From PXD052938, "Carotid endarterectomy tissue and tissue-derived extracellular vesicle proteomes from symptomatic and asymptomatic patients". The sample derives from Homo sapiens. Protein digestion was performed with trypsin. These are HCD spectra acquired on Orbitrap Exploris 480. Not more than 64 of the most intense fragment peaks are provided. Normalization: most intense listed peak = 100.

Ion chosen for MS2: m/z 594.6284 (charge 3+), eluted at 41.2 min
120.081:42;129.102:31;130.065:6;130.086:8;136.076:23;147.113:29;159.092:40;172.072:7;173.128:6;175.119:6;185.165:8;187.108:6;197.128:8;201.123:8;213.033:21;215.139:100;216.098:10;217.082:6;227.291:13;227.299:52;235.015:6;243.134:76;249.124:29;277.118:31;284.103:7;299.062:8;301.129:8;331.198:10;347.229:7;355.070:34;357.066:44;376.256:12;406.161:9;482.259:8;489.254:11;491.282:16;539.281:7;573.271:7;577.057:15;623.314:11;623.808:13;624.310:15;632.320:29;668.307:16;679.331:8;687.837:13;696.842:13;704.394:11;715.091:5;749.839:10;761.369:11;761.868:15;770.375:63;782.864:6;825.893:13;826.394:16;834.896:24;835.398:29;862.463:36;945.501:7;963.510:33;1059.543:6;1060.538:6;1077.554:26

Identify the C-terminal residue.
The residue is lysine (K).

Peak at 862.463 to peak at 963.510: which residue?
The step is 101.047; threonine (T) has residue mass 101.048 and matches it.

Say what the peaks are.
y1 +K (147.113), y3 +TK (376.256), y4 +D (491.282), y6 +NV (704.394), y8 +GT (862.463), y9 +T (963.510), y9^2 (482.259), y10 +N (1077.554), y10^2 (539.281), y11^2 +W (632.320), y12^2 +E (696.842), y13^2 +F (770.375), y14^2 +E (834.896), b2 +IE (243.134), y1-H2O (129.102), y1-NH3 (130.086), y9-H2O (945.501), y10-H2O (1059.543), y11-H2O^2 (623.314), y11-NH3^2 (623.808), y12-H2O^2 (687.837), y13-H2O^2 (761.369), y13-NH3^2 (761.868), y14-H2O^2 (825.893), a2 (215.139), int NT (216.098), int DT (217.082), int EF-CO (249.124), int EF (277.118), int WN (301.129), int EFE (406.161), Imm-F (120.081), Imm-W (159.092), y11-NH3^2+i (624.310), y14-H2O^2+i (826.394), y14^2+i (835.398), y10-H2O+i (1060.538)

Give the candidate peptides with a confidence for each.
IEFEWNTGTNVDTKK, near certain, 99%

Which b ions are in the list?
b2.

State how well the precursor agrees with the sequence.
m/z (calc) = 594.6283; error = +0.1 ppm.

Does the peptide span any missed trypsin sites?
The peptide has 1, after K14.

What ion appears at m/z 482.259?
m/z 482.259: y9^2, the last 9 residues (TGTNVDTKK), charge 2+.